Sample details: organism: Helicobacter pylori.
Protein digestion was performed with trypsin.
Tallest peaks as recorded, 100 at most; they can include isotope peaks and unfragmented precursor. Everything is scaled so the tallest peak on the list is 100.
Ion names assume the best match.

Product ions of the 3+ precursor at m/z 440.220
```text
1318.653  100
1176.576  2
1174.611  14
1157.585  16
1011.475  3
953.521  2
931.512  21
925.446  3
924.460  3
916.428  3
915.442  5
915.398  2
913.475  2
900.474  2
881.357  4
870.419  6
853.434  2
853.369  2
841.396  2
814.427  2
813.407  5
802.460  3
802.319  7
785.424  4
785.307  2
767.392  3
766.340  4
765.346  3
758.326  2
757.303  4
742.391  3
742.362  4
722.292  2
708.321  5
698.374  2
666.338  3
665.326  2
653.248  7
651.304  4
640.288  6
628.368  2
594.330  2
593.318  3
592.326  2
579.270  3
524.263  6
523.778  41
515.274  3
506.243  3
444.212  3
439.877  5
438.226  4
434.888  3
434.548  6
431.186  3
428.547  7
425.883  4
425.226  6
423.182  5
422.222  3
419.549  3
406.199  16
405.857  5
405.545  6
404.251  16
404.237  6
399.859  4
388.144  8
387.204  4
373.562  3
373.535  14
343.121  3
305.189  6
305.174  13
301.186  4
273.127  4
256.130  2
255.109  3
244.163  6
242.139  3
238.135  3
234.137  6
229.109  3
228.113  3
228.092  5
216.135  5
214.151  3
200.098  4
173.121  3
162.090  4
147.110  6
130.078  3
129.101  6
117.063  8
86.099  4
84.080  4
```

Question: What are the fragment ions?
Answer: 147.110 = y1 +K, 305.174 = y3 +AS, 404.251 = y4 +V, 802.460 = y7 +REI, 931.512 = y8 +E, 523.778 = y9(2+) +D, 1174.611 = y10 +Q, 388.144 = b3 +[Carbamidomethyl]-SQD, 802.319 = b6 +ERE, 915.398 = b7 +I, 129.101 = y1-18, 216.135 = y2-18, 628.368 = y6-18, 515.274 = y9-17(2+), 1157.585 = y10-17, 255.109 = b2-18, 785.307 = b6-17, 117.063 = a1, 434.548 = p-17(3+), 1318.653 = p, 84.080 = immonium K-17, 86.099 = immonium L/I

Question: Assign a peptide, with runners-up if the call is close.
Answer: [Carbamidomethyl]-SQDEREIVASK
Assignment confidence: 90%

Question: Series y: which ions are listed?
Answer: y1, y3, y4, y7, y8, y9 and y10.

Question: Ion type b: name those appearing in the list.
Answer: b3, b6 and b7.

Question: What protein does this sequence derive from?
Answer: Bifunctional DNA-directed RNA polymerase subunit beta-beta' (rpoBC, O25806, Helicobacter pylori), residues 2309 to 2319.